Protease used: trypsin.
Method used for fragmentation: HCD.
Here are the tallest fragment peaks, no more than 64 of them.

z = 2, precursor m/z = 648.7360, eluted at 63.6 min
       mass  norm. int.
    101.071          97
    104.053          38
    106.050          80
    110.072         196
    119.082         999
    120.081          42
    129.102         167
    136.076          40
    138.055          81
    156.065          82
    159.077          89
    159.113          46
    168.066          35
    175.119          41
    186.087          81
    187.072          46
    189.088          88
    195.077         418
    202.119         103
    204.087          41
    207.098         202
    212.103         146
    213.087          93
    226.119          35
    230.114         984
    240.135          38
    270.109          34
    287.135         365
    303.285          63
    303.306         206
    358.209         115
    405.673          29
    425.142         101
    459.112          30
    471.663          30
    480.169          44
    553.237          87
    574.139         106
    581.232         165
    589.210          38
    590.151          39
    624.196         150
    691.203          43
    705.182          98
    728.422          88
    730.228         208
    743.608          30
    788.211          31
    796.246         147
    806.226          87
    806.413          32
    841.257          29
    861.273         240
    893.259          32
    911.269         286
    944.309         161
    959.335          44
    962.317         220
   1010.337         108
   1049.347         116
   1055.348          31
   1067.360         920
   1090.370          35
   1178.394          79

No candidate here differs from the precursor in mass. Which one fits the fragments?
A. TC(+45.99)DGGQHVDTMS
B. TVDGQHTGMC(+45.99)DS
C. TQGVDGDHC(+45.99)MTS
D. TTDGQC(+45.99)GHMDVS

Option C. Matched b and y fragment ions: 3 for A, 2 for B, 13 for C and 1 for D.

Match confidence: 0.99
Fragment assignments:
m/z 101.07: imm(Q)
m/z 104.05: imm(M)
m/z 106.05: y1
m/z 110.07: imm(H)
m/z 186.09: internal QG
m/z 189.09: y2-H2O
m/z 202.12: a2
m/z 207.10: y2
m/z 212.10: b2-H2O
m/z 213.09: b2-NH3
m/z 230.11: b2
m/z 270.11: b3-NH3
m/z 287.14: b3
m/z 405.67: b8++
m/z 425.14: internal DGDH
m/z 459.11: internal GDHC(+45.99)
m/z 471.66: b9-NH3++
m/z 480.17: b9++
m/z 589.21: y11-H2O++
m/z 624.20: y5
m/z 796.25: y7
m/z 893.26: y8-H2O
m/z 911.27: y8
m/z 959.34: b9
m/z 1010.34: y9
m/z 1049.35: y10-H2O
m/z 1067.36: y10
m/z 1090.37: b10
m/z 1178.39: y11-NH3